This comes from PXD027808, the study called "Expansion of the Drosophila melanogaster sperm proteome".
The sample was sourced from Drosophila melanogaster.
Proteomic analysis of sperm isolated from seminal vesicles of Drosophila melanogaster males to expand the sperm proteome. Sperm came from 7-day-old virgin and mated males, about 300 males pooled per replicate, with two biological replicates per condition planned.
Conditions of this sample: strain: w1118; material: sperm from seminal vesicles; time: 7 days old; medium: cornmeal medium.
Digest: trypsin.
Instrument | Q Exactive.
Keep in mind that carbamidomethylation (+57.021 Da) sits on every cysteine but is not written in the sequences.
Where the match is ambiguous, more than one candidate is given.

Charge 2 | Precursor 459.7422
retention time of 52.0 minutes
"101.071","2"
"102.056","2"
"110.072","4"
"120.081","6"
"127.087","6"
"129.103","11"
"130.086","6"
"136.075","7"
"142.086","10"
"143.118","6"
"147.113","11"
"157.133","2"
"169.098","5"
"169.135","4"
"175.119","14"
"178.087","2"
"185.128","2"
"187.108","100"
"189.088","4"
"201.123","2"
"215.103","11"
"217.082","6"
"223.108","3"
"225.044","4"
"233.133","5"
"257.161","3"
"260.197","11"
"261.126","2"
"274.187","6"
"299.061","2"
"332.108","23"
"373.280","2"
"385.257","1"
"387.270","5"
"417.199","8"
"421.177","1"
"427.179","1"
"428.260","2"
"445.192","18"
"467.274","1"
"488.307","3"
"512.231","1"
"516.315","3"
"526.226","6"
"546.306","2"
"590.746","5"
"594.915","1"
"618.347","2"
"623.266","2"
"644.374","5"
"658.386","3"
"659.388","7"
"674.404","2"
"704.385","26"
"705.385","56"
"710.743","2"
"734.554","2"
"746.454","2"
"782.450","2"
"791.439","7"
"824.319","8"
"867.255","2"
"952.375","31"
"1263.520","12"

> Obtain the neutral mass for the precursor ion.
917.470 Da, from (m/z − 1.00728) × 2.

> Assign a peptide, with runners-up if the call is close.
DVSEDLIK, fairly high

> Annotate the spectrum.
147.113 (y1) | 260.197 (y2) | 373.280 (y3) | 488.307 (y4) | 704.385 (y6) | 215.103 (b2) | 129.103 (y1-H2O) | 130.086 (y1-NH3) | 187.108 (a2) | 332.108 (internal-SED) | 445.192 (internal-SEDL) | 102.056 (imm E)

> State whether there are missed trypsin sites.
Zero.